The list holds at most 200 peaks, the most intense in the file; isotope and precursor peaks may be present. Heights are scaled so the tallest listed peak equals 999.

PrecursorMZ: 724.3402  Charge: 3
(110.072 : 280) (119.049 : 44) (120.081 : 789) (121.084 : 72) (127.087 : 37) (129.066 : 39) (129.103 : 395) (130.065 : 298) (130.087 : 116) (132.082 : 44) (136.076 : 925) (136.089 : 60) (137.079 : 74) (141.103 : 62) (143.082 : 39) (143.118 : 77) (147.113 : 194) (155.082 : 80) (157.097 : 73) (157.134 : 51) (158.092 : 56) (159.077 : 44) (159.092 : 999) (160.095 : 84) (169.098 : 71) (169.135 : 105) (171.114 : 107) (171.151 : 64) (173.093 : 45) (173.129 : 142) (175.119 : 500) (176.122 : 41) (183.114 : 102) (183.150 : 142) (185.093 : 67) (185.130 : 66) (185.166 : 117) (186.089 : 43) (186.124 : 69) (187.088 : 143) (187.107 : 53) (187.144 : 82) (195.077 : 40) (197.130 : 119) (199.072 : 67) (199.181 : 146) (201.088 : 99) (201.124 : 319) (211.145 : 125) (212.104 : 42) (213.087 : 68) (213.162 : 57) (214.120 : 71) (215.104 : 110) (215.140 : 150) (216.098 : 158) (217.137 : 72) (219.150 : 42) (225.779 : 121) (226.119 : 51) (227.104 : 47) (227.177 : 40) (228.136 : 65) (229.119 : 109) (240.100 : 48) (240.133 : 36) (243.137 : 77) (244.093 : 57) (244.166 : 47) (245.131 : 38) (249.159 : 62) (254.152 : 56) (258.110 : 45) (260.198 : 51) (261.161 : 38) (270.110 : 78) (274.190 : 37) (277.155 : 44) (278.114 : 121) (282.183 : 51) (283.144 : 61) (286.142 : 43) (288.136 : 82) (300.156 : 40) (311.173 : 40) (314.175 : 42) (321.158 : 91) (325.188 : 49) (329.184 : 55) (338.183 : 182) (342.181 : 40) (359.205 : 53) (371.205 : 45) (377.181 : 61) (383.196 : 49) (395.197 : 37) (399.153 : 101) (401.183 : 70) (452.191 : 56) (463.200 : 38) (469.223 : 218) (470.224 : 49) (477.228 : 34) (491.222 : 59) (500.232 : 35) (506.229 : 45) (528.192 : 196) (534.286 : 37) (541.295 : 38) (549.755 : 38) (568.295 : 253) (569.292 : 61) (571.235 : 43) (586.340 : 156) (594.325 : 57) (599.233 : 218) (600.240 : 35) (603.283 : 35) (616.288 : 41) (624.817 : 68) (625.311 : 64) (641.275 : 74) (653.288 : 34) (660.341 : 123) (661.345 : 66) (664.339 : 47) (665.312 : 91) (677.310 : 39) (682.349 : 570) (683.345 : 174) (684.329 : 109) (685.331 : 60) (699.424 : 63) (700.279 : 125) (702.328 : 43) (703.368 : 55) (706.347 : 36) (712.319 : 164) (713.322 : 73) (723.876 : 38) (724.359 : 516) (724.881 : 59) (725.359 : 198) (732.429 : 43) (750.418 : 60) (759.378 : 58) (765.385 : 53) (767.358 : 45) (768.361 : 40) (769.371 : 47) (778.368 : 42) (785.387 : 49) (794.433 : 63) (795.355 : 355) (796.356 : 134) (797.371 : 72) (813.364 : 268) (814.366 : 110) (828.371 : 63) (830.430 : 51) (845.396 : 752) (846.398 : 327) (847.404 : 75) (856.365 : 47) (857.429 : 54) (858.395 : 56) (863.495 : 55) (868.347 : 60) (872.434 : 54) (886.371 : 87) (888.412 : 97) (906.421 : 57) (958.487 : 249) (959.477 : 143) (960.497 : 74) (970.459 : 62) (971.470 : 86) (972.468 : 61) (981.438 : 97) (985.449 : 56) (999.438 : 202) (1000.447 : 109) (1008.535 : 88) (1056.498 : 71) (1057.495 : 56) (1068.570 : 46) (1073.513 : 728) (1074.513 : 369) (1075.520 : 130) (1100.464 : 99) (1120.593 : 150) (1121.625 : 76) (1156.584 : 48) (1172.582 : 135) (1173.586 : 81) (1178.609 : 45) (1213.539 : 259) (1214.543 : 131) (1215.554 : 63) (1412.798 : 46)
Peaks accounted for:
ion	m/z
y1 +R	175.119
y2 +Y	338.183
y3 +M	469.223
y4 +V	568.295
y6 +YN	845.396
y7 +L	958.487
y8 +D	1073.513
y9 +V	1172.582
b2 +IP	211.145
b4 +GD	383.196
b6 +EE	641.275
b7 +A	712.319
b8 +T	813.364
b9 +W	999.438
b11 +VD	1213.539
y1-NH3	158.092
y2-NH3	321.158
y3-NH3	452.191
y5-NH3	665.312
y6-NH3	828.371
y8-NH3	1056.498
b8-H2O	795.355
b9-H2O	981.438
a2	183.150
internal PG-CO	127.087
internal PG	155.082
internal AT	173.093
internal NV-CO	186.124
internal VD-CO	187.107
internal EA	201.088
internal DL-CO	201.124
internal NV	214.120
internal VD	215.104
internal DL	229.119
internal LY-CO	249.159
internal PGD	270.110
internal LY	277.155
internal YN	278.114
internal TW	288.136
internal YNV	377.181
internal PGDE	399.153
internal WVD	401.183
internal DLYN	506.229
internal PGDEE	528.192
internal PGDEEA	599.233
Y immonium	136.076
W immonium	159.092
Y immonium iso1	137.079
W immonium iso1	160.095
y1 iso1	176.122
y3 iso1	470.224
internal PGDEEA iso1	600.240
b7 iso1	713.322
b8-H2O iso1	796.356
b8 iso1	814.366
y6 iso1	846.398
y6 iso2	847.404
b9 iso1	1000.447
y8-NH3 iso1	1057.495
y8 iso1	1074.513
y8 iso2	1075.520
y9 iso1	1173.586
b11 iso1	1214.543
b11 iso2	1215.554
Leading candidate: IPGDEEATWVDLYNVMYR
Assignment confidence: confident
Mods: none
Molecular formula: C98H143N23O31S
Intensity explained: 49%
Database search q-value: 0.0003
Measured neutral mass: 2169.999 Da

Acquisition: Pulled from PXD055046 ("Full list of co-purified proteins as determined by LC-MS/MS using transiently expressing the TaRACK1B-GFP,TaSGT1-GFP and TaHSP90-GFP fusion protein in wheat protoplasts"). Sample origin: Triticum aestivum. GFP-tagged wheat proteins TaRACK1B, TaSGT1 and TaHSP90 were transiently expressed in wheat protoplasts and immunoprecipitated to identify their co-purifying interacting proteins by LC-MS/MS. Each run holds the pull-down of one bait protein. Recorded for this sample: material: protoplasts; genotype: transient expression of TaSGT1-GFP; treatment: bait TaSGT1-GFP; time: 16 h after transfection; extract: immunoprecipitation eluate. Protein digestion was performed with trypsin. The method of fragmentation was HCD.